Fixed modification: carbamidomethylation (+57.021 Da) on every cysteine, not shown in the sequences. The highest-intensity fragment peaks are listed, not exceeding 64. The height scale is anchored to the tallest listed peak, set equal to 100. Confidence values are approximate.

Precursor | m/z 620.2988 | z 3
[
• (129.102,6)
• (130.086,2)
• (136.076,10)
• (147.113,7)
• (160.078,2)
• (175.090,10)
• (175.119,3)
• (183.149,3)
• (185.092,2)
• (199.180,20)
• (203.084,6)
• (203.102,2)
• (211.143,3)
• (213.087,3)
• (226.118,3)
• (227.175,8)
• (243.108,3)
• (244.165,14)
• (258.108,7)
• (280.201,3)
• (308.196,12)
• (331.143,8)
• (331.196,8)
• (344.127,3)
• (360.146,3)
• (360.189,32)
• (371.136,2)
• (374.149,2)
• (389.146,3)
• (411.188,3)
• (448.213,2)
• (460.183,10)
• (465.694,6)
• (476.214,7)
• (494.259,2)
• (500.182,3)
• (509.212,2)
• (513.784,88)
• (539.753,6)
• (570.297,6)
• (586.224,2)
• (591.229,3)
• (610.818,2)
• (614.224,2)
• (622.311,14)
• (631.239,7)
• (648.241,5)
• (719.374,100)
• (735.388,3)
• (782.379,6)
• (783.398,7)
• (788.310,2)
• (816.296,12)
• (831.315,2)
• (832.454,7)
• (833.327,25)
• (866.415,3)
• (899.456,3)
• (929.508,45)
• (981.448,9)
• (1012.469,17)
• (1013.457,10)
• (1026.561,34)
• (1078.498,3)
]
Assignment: MAQEMGANPPLPGAYSPK [near certain]
Modified residues: none | Error: -0.4 ppm | Share of listed intensity explained: 74% | Bond coverage: 13 of 17 | Source protein: Staphylococcal nuclease domain-containing protein 1 (NEZAVI_LOCUS5186, A0A9P0EE14) | Position in protein: 704-721 | Protein's organism: Nezara viridula | Neutral mass: 1857.875 Da | Residues whose order the peaks leave open: M1-A2, A7-N8, P12-A14
Annotation:
[
• (129.102,6) [y1-H2O]
• (130.086,2) [y1-NH3]
• (136.076,10) [imm Y]
• (147.113,7) [y1]
• (160.078,2) [n/a]
• (175.090,10) [a2]
• (175.119,3) [n/a]
• (183.149,3) [PL-CO internal]
• (185.092,2) [SP internal]
• (199.180,20) [n/a]
• (203.084,6) [b2]
• (203.102,2) [n/a]
• (211.143,3) [PL internal]
• (213.087,3) [n/a]
• (226.118,3) [PGA internal]
• (227.175,8) [n/a]
• (243.108,3) [GAN internal]
• (244.165,14) [y2]
• (258.108,7) [QE internal]
• (280.201,3) [n/a]
• (308.196,12) [PPL internal]
• (331.143,8) [b3]
• (331.196,8) [y3]
• (344.127,3) [n/a]
• (360.146,3) [n/a]
• (360.189,32) [y7++]
• (371.136,2) [QEM-H2O internal]
• (374.149,2) [MGAN internal]
• (389.146,3) [QEM internal]
• (411.188,3) [n/a]
• (448.213,2) [n/a]
• (460.183,10) [b4]
• (465.694,6) [n/a]
• (476.214,7) [PGAYS internal]
• (494.259,2) [y4]
• (500.182,3) [n/a]
• (509.212,2) [n/a]
• (513.784,88) [y10++]
• (539.753,6) [n/a]
• (570.297,6) [n/a]
• (586.224,2) [n/a]
• (591.229,3) [b5]
• (610.818,2) [n/a]
• (614.224,2) [n/a]
• (622.311,14) [n/a]
• (631.239,7) [n/a]
• (648.241,5) [b6]
• (719.374,100) [y7]
• (735.388,3) [n/a]
• (782.379,6) [n/a]
• (783.398,7) [n/a]
• (788.310,2) [n/a]
• (816.296,12) [b8-NH3]
• (831.315,2) [n/a]
• (832.454,7) [y8]
• (833.327,25) [b8]
• (866.415,3) [n/a]
• (899.456,3) [n/a]
• (929.508,45) [y9]
• (981.448,9) [n/a]
• (1012.469,17) [n/a]
• (1013.457,10) [n/a]
• (1026.561,34) [y10]
• (1078.498,3) [n/a]
]

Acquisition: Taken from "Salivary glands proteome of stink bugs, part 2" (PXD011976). Organism: Nezara viridula. Salivary gland proteomes of two phytophagous stink bugs, the invasive brown marmorated stink bug and the native southern green stink bug, were characterised by LC-MS/MS to compare salivary protein functions relevant to plant-insect interactions. This part of the dataset holds the southern green stink bug sample. Recorded for this sample: material: salivary glands; sex and stage: mature female; extract: soluble protein extract, trypsin digest. Peptides were produced with trypsin as the protease. The experiment used Q Exactive Plus as its mass spectrometer.